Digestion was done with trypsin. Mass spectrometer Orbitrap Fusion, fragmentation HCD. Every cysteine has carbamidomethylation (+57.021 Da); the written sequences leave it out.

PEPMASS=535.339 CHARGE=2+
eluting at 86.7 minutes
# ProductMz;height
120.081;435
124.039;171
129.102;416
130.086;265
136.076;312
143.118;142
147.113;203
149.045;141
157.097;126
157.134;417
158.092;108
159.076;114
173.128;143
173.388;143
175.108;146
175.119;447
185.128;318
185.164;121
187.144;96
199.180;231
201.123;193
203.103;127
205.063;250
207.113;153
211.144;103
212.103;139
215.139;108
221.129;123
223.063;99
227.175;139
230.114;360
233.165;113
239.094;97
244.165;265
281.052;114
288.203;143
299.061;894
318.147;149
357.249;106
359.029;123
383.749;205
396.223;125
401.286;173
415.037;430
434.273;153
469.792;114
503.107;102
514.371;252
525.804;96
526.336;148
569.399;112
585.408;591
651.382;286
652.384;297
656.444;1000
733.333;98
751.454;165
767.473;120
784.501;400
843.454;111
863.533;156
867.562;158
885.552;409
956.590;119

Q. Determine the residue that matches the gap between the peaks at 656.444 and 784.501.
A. That is a gap of 128.057, so it matches glutamine (Q) (residue mass 128.059).

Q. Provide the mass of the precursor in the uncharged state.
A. Neutral mass: 1068.663 Da; formula: (m/z − 1.00728) × 2.

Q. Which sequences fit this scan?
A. LATQAAILLR - 0.99

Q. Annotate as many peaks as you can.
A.
a2: 157.13
y1-17: 158.09
y1: 175.12
b2: 185.13
y2: 288.20
b4-18: 396.22
y3: 401.29
y8-18^2+: 434.27
y9-18^2+: 469.79
y4: 514.37
parent-18^2+: 526.34
y5: 585.41
b7-18: 651.38
y6: 656.44
y7-17: 767.47
y7: 784.50
y8: 885.55
y9: 956.59